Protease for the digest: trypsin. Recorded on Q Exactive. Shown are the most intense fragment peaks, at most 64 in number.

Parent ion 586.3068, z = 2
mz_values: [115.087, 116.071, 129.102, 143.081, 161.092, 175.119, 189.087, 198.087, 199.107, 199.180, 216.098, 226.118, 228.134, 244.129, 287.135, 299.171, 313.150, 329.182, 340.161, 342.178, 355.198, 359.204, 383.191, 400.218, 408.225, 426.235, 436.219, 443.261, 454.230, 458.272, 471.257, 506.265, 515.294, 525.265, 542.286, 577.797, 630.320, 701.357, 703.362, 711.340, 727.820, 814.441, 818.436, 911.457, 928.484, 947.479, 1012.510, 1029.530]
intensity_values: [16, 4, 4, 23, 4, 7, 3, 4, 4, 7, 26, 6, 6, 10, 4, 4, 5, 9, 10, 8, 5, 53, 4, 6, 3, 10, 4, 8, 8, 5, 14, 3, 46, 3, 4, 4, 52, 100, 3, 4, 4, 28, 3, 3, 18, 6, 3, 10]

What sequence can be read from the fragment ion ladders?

The precursor appears at m/z 586.3068 with charge 2+; its neutral mass is 1170.599 Da.

y series | from C-terminus | start H2O + H+ (19.018):
y1 175.119: +156.101 = R
y3 359.204: +184.085 = a gap, perhaps P + S
y4 458.272: +99.068 = V
y5 515.294: +57.022 = G
y6 630.320: +115.026 = D
y7 701.357: +71.037 = A
y8 814.441: +113.084 = L/I
y9 928.484: +114.043 = N
y10 1029.530: +101.046 = T
Taking the last y ion from MH+ leaves 142.08 = a mass that would fit A + A

b ladder as read from the N-terminus, with a proton (1.007) as the base:
b2 143.081: +142.074 = a mass that would fit A + A
b3 244.129: +101.048 = T
b5 471.257: +227.128 = a gap, perhaps A + R, or L/I + N, or Q + V

Partial sequence: (142.074 Da)TNLADGV(184.085 Da)R. L = Leu or Ile.

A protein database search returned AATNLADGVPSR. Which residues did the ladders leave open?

Gap 142.074 -> AA (142.074)
Gap 184.085 -> PS (184.085)
The whole peptide comes to 1170.599 Da, against 1170.599 measured.

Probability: 0.99
Fragment matches: 175.119 = y1, 359.204 = y3, 458.272 = y4, 515.294 = y5, 630.320 = y6, 701.357 = y7, 814.441 = y8, 928.484 = y9, 1029.530 = y10, 143.081 = b2, 244.129 = b3, 471.257 = b5, 342.178 = y3-NH3, 911.457 = y9-NH3, 1012.510 = y10-NH3, 506.265 = y10-H2O++, 226.118 = b3-H2O, 340.161 = b4-H2O, 454.230 = b5-NH3, 525.265 = b6-NH3, 115.087 = a2, 443.261 = a5, 577.797 = parent-NH3++, 198.087 = internal TN-H2O, 216.098 = internal TN, 228.134 = internal NL, 287.135 = internal ATN, 299.171 = internal NLA, 329.182 = internal TNL, 400.218 = internal ATNL